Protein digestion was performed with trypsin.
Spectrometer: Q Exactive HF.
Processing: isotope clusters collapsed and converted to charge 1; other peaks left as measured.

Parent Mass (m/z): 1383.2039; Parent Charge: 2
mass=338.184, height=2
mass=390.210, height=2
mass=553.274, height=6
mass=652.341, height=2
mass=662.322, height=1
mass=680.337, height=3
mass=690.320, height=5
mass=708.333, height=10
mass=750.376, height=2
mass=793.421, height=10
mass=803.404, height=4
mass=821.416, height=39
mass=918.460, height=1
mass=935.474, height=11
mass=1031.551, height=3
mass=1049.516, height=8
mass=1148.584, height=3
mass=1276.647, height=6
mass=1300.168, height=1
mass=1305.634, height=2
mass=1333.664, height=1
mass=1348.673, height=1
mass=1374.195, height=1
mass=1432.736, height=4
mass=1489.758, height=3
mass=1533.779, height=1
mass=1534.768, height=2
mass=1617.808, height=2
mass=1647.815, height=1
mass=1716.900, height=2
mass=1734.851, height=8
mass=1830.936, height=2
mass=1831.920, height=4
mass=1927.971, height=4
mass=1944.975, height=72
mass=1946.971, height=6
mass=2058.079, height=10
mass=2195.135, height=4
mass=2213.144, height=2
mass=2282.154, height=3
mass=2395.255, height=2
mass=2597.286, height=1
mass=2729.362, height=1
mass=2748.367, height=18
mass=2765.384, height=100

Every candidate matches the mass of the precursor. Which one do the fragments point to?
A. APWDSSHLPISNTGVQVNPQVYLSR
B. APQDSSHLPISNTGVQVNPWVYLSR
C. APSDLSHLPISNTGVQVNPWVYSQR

C, which is APSDLSHLPISNTGVQVNPWVYSQR.

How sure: almost certain
Annotated peaks: internal-LSH (338.184) | y3 (390.210) | y4 (553.274) | y5 (652.341) | a7 (680.337) | b7-H2O (690.320) | b7 (708.333) | a8 (793.421) | b8-H2O (803.404) | b8 (821.416) | b9 (918.460) | y7 (935.474) | b10 (1031.551) | y8 (1049.516) | y9 (1148.584) | y10 (1276.647) | b13 (1333.664) | precursor-H2O++ (1374.195) | y12 (1432.736) | b15 (1489.758) | y13 (1533.779) | b16 (1617.808) | y14 (1647.815) | b17 (1716.900) | y15 (1734.851) | b18 (1830.936) | b19 (1927.971) | y17 (1944.975) | y18 (2058.079) | y19 (2195.135) | b21 (2213.144) | y20 (2282.154) | y21 (2395.255) | y23 (2597.286) | precursor (2765.384)